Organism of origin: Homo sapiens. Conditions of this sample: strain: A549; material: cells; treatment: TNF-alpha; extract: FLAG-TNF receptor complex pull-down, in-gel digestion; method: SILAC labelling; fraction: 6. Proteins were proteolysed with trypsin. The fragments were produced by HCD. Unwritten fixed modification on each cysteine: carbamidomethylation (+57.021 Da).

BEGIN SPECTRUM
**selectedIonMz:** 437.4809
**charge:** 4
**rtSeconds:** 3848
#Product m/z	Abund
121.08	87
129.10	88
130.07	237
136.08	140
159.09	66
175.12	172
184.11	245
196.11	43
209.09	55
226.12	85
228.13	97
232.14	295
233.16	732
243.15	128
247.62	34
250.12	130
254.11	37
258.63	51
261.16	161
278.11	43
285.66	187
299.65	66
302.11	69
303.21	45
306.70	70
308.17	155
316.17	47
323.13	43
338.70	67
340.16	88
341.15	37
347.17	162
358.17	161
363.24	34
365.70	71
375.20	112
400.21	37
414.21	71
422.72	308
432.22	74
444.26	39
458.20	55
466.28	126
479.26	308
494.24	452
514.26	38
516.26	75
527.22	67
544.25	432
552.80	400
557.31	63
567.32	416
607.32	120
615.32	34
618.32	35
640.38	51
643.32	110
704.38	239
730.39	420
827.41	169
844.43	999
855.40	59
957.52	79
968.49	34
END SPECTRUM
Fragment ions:
  175.12 y1
  303.21 y2
  466.28 y3
  567.32 y4
  730.39 y5
  365.70 y5^2
  844.43 y6
  422.72 y6^2
  957.52 y7
  479.26 y7^2
  552.80 y8^2
  243.15 b2
  358.17 b3
  544.25 b4
  643.32 b5
  827.41 y6-17
  414.21 y6-17^2
  226.12 b2-17
  340.16 b3-18
  341.15 b3-17
  527.22 b4-17
  516.26 a4
  615.32 a5
  228.13 int(IN)
  233.16 int(FI-28)
  250.12 int(NY-28)
  261.16 int(FI)
  278.11 int(NY)
  302.11 int(DW)
  375.20 int(FIN)
  136.08 Y immonium
  159.09 W immonium
Leading candidate: NKDWVFINYTYKR (confidence 99%)
Chemical formula: C83H119N21O21
Calculated monoisotopic mass: 1745.8889 Da
Bonds covered: 11 of 12
Protein: Serine/threonine-protein kinase 38 (STK38, Q15208)
Organism: Homo sapiens
Order taken from the database: N1-K2
Probably co-isolated: M(ox)LKPAFIFDGR, charge 3, m/z 437.57; its peaks: y2 232.14, y3 347.17, y4 494.24, b5 557.31, y5 607.32, b6 704.38